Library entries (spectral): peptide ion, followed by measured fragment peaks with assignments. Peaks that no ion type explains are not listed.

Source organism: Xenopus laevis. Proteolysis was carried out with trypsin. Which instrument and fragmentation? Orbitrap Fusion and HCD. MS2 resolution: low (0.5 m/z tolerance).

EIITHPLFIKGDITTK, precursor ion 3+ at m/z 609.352
129.1 [80.0] [y1-H2O]
147.1 [24.9] [y1]
215.2 [100.0] [a2]
243.1 [38.9] [b2]
248.1 [20.5] [y2]
349.2 [16.2] [y3]
462.2 [17.6] [y4]
491.1 [21.6] [y13+++]
528.9 [19.6] [y14+++]
576.4 [19.2] [b5-H2O]
577.4 [20.1] [y5]
588.3 [17.1] [b10-NH3++ or b10-H2O++]
616.9 [59.3] [y11++]
634.3 [30.5] [y6]
685.6 [21.8] [y12++]
762.3 [28.7] [y7]
776.4 [13.5] [a7]
786.4 [17.5] [b7-H2O]
875.5 [12.4] [y8]
1022.5 [10.6] [y9]
1215.7 [4.6] [y11-NH3]
1232.7 [44.7] [y11]
Certainty: 0.99